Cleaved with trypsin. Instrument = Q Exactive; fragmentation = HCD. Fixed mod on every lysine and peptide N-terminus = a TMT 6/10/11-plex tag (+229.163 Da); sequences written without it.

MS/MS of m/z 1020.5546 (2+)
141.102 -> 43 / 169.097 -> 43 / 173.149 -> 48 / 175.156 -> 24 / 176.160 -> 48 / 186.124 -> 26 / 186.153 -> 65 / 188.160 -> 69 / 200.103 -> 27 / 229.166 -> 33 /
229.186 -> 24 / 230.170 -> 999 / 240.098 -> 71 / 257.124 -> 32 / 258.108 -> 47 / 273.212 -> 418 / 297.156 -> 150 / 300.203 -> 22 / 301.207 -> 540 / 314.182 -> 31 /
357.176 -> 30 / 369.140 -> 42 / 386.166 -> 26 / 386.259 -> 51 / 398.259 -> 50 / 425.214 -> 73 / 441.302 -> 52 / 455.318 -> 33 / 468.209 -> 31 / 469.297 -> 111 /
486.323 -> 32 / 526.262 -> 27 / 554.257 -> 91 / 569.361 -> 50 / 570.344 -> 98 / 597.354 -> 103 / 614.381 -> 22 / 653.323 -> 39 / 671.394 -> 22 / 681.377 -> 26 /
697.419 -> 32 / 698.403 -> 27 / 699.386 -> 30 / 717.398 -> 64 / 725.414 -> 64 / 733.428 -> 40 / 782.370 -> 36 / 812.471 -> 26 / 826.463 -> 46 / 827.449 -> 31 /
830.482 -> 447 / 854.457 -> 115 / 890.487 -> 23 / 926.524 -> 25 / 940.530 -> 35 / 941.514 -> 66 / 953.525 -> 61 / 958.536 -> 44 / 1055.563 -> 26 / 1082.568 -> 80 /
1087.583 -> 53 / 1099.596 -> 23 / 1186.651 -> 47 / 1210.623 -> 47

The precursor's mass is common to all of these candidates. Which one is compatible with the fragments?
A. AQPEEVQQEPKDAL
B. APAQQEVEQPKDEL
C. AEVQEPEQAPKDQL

It is B, APAQQEVEQPKDEL. The b and y ion matches total 1 for A, 15 for B and 1 for C.

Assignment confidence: 99%
Ions assigned: internal PA-CO = 141.102, internal PA = 169.097, internal AQ = 200.103, whole tag = 230.170, internal QE-H2O = 240.098, internal QQ = 257.124, internal QE = 258.108, a1+ = 273.212, internal PAQ = 297.156, b1+ = 301.207, internal QEV = 357.176, internal QQE = 386.166, b2+ = 398.259, internal PAQQ = 425.214, a3+ = 441.302, internal PK = 455.318, b3+ = 469.297, internal PAQQE = 554.257, a4+ = 569.361, internal PKD = 570.344, b4+ = 597.354, internal PAQQEV = 653.323, a5+ = 697.419, internal QPKD = 698.403, internal PKDE = 699.386, b5+ = 725.414, y4+ = 733.428, y5-H2O+ = 812.471, a6+ = 826.463, y5+ = 830.482, b6+ = 854.457, b12++ = 890.487, y6-H2O+ = 940.530, y6-NH3+ = 941.514, b7+ = 953.525, y6+ = 958.536, b8+ = 1082.568, y7+ = 1087.583, y8+ = 1186.651, b9+ = 1210.623